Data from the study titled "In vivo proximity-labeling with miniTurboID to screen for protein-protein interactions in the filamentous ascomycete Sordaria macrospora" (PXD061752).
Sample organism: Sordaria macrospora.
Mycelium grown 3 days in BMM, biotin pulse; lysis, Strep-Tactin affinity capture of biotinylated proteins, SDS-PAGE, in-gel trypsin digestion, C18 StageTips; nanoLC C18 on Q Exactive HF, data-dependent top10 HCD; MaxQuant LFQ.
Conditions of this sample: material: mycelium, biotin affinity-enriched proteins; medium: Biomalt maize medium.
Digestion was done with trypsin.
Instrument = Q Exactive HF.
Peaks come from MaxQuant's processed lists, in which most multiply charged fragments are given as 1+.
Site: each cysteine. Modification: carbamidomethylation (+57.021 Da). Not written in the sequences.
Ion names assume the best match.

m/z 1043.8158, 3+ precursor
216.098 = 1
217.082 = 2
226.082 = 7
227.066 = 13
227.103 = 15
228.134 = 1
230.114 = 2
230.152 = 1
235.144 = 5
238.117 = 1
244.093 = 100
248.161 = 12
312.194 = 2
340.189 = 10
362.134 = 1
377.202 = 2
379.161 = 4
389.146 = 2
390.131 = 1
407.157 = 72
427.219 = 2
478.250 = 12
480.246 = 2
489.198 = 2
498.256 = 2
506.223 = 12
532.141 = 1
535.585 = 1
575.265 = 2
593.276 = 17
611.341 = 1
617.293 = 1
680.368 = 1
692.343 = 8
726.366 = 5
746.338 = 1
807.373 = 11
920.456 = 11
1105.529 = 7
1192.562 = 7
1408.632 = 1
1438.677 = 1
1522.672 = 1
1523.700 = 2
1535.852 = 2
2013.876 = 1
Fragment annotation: 216.10 (a2), 217.08 (internal-SE), 226.08 (b2-H2O), 227.07 (b2-NH3), 227.10 (internal-PE), 230.11 (internal-TQ), 230.15 (y2-H2O), 244.09 (b2), 248.16 (y2), 340.19 (internal-PEI), 377.20 (y3), 379.16 (a3), 389.15 (b3-H2O), 390.13 (b3-NH3), 407.16 (b3), 427.22 (internal-PEIS), 478.25 (y4), 489.20 (b4-NH3), 498.26 (internal-PEISA), 506.22 (b4), 575.27 (y5-H2O), 593.28 (y5), 611.34 (internal-PEISAL), 692.34 (y6), 807.37 (y7), 920.46 (y8), 1105.53 (y10), 1192.56 (y11), 1408.63 (y13), 1522.67 (y14), 2013.88 (y18)
Ranking:
1. DQYVPEISALDFTQNSESGQLDVDTETK	near certain, 99%
Modified residues: none; Precursor mass error: -1.7 ppm; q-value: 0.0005; Neutral mass: 3128.426 Da; Order not shown by the fragments: D1-Q2, P5-L10, D11-Q14, S16-E17, G19-Q20, T27-K28